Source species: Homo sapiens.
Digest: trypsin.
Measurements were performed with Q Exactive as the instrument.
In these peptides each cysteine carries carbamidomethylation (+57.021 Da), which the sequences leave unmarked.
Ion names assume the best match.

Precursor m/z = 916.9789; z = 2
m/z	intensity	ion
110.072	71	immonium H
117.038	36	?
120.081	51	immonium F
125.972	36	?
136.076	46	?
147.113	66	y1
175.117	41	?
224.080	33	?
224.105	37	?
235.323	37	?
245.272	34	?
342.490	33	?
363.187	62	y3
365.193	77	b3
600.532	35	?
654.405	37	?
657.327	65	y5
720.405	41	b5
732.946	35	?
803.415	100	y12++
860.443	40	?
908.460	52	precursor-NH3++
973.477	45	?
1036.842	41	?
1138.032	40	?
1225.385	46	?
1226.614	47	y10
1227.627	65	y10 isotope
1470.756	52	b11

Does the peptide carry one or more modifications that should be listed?
Yes, specifically a diglycine remnant of ubiquitin on K4.

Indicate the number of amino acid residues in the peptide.
A total of 14 residues.

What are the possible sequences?
NIHK[+114.0429]LLDEVFFSEK
Confidence in the match: very high, 98%
Alternatives: none

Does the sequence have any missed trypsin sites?
None were missed.

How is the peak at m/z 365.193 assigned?
The ion b3 accounts for m/z 365.193: the first 3 residues (NIH), charge 1+.

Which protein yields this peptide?
Proteasome subunit alpha type-4 (PSMA4, P25789), residues 51 to 64.

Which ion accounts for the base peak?
m/z 803.415 represents y12++, namely the last 12 residues (HKLLDEVFFSEK), charge 2+.